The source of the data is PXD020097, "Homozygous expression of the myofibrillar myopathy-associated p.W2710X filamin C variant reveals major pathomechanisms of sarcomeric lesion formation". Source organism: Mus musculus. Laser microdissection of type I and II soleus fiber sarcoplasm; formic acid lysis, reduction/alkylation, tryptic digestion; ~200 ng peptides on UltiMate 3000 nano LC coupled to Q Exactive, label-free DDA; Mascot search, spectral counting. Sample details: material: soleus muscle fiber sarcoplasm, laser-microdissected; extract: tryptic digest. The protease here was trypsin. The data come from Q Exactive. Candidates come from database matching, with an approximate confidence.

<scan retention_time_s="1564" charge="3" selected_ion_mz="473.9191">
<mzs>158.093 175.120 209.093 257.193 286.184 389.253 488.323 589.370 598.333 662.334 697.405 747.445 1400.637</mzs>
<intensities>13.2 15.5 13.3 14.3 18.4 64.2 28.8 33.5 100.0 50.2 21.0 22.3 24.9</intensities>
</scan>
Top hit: NKEATEGTTVTLR (confidence 0.90)
Modified residues: none
Precursor error: -0.7 ppm
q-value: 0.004
From protein: Obscurin (Obscn, A2AAJ9)
Matched peaks:
y3	389.253
y5	589.370
y4	488.323
y7	747.445
y5-H2O²⁺	286.184
y1	175.120
y1-NH3	158.093